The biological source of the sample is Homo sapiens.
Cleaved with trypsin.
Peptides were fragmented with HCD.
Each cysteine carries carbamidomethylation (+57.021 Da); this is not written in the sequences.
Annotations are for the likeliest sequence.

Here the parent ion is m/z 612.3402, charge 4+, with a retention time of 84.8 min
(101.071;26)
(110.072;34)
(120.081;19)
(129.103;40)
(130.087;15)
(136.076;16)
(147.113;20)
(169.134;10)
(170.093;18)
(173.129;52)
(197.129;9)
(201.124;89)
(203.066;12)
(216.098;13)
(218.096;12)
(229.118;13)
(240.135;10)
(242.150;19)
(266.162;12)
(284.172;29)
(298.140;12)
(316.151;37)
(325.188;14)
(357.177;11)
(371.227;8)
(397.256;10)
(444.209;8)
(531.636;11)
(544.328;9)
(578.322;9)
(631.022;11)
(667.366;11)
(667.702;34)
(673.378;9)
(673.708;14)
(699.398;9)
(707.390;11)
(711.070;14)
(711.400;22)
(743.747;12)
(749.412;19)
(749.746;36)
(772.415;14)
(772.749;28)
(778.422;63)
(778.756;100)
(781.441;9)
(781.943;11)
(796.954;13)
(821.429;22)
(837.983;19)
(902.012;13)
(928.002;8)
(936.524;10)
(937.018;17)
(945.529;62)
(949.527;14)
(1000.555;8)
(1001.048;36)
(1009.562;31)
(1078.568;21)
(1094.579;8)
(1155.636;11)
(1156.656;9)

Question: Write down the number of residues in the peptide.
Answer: It has 20 residues.

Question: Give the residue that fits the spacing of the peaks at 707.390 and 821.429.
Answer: The peaks are 114.039 apart, matching asparagine (N) with residue mass 114.043.

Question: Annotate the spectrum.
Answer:
y_1	147.11
y_2	284.17
y_3	397.26
y_4	544.33
y_5	707.39
y_6	821.43
y_7	949.53
y_8	1078.57
y_12^2	781.44
y_13^2	837.98
y_14^2	902.01
y_15^2	945.53
y_16^2	1009.56
y_16^3	673.38
y_17^3	711.07
y_19^3	778.42
b_2	201.12
b_3	316.15
b_13^2	749.41
y_1-18	129.10
y_1-17	130.09
y_2-18	266.16
y_15-18^2	936.52
y_15-17^2	937.02
y_16-18^2	1000.56
y_16-17^2	1001.05
b_3-18	298.14
a_2	173.13
int(SD)	203.07
int(QS)	216.10
int(DI)	229.12
int(IQ)	242.15
int(DIQ)	357.18
int(LEK)	371.23
int(SDIQ)	444.21
immonium Q	101.07
immonium H	110.07
immonium F	120.08
immonium Y	136.08
y_16^3 iso1	673.71
y_17^3 iso1	711.40
y_19^3 iso1	778.76
y_12^2 iso1	781.94

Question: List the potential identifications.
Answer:
  ISDIQSQLEKLIEKNYFLHK (confidence 99%)

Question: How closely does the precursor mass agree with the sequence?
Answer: Error in ppm: +2.0 (calculated m/z 612.3390).

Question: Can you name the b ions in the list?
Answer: b2, b3 and b13.

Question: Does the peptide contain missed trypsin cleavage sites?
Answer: The missed-cleavage count is 2, with no cut after K10 and K14.

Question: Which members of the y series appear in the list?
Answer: y1, y2, y3, y4, y5, y6, y7, y8, y12, y13, y14, y15, y16, y17 and y19.